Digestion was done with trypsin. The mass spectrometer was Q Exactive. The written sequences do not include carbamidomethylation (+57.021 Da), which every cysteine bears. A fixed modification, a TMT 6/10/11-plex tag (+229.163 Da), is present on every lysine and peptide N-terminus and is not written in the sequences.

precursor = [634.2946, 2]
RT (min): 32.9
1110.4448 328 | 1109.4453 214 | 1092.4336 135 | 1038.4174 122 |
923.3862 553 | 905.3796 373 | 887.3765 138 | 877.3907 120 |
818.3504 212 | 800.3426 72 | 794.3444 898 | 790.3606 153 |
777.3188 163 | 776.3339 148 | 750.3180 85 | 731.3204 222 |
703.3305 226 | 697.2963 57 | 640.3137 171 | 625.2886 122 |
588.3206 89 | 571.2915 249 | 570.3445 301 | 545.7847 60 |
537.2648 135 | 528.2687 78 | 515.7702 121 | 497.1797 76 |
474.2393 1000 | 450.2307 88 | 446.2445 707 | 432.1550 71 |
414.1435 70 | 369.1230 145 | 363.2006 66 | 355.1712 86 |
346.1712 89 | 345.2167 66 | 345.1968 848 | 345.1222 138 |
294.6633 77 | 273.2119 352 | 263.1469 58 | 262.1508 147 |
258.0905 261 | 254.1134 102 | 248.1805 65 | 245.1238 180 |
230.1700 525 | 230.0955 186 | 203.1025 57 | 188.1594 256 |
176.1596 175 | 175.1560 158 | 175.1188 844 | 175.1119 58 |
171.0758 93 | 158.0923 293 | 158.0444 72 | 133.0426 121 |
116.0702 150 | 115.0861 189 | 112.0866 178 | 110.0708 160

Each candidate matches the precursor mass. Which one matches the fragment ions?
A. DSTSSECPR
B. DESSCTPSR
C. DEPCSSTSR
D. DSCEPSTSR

Answer: C
Totals of matched b and y ions: 3 for A, 6 for B, 14 for C and 8 for D.

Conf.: 0.99
Peaks accounted for: {"474.2393": "b2", "794.3444": "y7", "345.1968": "b1", "175.1188": "y1", "446.2445": "a2", "923.3862": "y8", "230.1700": "intact tag", "905.3796": "b6", "158.0923": "y1-NH3", "258.0905": "int PC", "571.2915": "b3", "703.3305": "a4", "731.3204": "b4", "818.3504": "b5", "230.0955": "int PC-CO", "245.1238": "y2-NH3", "112.0866": "R-NH3 immonium", "777.3188": "y7-NH3", "790.3606": "a5", "776.3339": "y7-H2O", "262.1508": "y2", "345.1222": "int PCS", "887.3765": "b6-H2O", "537.2648": "y5", "625.2886": "parent-H2O^2+", "133.0426": "C(cam) immonium", "877.3907": "a6", "346.1712": "y3-NH3", "450.2307": "y4", "800.3426": "b5-H2O", "432.1550": "int PCSS", "363.2006": "y3", "697.2963": "y6"}